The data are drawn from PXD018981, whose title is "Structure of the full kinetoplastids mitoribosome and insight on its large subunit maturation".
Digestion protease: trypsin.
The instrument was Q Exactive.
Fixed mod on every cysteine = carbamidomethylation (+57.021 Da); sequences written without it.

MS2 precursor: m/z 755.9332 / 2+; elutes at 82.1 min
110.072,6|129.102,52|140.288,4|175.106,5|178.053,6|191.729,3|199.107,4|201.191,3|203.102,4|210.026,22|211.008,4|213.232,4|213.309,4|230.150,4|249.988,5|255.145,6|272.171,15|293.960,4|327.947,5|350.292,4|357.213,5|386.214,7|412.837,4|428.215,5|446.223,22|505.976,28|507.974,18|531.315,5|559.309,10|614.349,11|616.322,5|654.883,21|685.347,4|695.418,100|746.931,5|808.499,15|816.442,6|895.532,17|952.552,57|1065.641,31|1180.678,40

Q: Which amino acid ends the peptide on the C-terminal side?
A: That is arginine (R).

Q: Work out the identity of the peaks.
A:
- a2+, 175.106
- b2+, 203.102
- internal TK, 230.150
- y2-NH3+, 255.145
- y2+, 272.171
- internal KDL, 357.213
- y3+, 386.214
- b4-H2O+, 428.215
- b4+, 446.223
- a5+, 531.315
- b5+, 559.309
- b6+, 616.322
- y12++, 654.883
- b7-H2O+, 685.347
- y6+, 695.418
- precursor-H2O++, 746.931
- y7+, 808.499
- b8+, 816.442
- y8+, 895.532
- y9+, 952.552
- y10+, 1065.641
- y11+, 1180.678

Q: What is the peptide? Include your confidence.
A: TTKDLGSIPIVNPR, 99%

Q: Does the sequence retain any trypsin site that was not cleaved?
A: 1, located after K3.

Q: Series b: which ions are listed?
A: b2, b4, b5, b6 and b8.

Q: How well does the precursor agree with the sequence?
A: Theory gives m/z 755.9330; the error is then +0.2 ppm.